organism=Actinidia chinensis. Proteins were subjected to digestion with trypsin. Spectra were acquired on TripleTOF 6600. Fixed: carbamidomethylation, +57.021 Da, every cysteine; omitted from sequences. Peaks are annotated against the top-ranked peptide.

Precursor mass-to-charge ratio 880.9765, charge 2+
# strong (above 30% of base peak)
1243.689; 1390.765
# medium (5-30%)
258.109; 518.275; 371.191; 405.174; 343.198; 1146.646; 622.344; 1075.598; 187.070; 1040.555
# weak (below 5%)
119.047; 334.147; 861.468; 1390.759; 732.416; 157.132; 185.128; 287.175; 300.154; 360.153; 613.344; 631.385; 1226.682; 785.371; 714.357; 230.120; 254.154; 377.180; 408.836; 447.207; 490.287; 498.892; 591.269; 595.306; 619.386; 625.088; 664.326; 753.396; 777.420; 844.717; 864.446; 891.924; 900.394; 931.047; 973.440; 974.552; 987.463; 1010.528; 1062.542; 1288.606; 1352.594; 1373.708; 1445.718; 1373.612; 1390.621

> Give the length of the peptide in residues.
Number of residues: 17.

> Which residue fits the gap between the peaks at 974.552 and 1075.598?
Gap of 101.046 observed, consistent with residue mass 101.048 for threonine (T).

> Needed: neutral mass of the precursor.
By the relation M = (m/z − 1.00728) × 2, M is 1759.938 Da.

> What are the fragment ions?
y6 = 631.385 | y7 = 732.416 | y8 = 861.468 | y9 = 974.552 | y10 = 1075.598 | y11 = 1146.646 | y12 = 1243.689 | y12(2+) = 622.344 | y13 = 1390.759 | b2 = 187.070 | b3 = 258.109 | b4 = 371.191 | y12-NH3 = 1226.682 | y12-H2O(2+) = 613.344 | y13-NH3 = 1373.708 | a4 = 343.198 | int AI-CO = 157.132 | int AI = 185.128 | int DAI = 300.154

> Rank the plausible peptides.
ADAIFPATLETISNIGK [confident, 99%]

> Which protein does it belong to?
26S proteasome non-ATPase regulatory subunit like (CEY00_Acc06362, A0A2R6RFF3), residues 393 to 409.